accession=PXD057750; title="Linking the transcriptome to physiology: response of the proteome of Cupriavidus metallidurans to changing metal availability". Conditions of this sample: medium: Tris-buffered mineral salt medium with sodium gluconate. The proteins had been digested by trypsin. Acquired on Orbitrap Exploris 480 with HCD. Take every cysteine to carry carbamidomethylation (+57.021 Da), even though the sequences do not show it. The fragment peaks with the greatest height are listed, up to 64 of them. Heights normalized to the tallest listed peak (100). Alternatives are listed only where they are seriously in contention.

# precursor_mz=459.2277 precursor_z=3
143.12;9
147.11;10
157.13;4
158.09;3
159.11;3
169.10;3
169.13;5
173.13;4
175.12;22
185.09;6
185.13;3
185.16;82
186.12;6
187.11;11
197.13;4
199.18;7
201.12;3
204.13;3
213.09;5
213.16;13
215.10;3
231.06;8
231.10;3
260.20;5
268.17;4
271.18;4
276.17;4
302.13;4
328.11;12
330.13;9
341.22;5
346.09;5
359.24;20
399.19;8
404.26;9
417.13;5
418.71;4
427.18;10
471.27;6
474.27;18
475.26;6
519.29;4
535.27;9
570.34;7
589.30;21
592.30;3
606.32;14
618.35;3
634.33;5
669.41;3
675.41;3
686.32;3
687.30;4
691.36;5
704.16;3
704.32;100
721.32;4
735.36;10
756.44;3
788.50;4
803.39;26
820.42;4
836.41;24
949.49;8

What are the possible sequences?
{"PDDVITESDKTR": "near certain, 99%"}

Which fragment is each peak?
y1 175.12; y2 276.17; y3 404.26; y4 519.29; y5 606.32; y6 735.36; y7 836.41; y7++ 418.71; y8 949.49; b2 213.09; b3 328.11; b4 427.18; y1-NH3 158.09; y5-NH3 589.30; a2 185.09; a4 399.19; int(DDV) 330.13

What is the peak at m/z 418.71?
The peak at m/z 418.71 comes from y7++, that is, the last 7 residues (TESDKTR), charge 2+.

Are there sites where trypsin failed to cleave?
Count: 1. Location: after K10.

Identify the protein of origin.
Translation initiation factor IF-2 (infB, Q1LLR6), residues 34 to 45.

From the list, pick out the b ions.
b2, b3 and b4.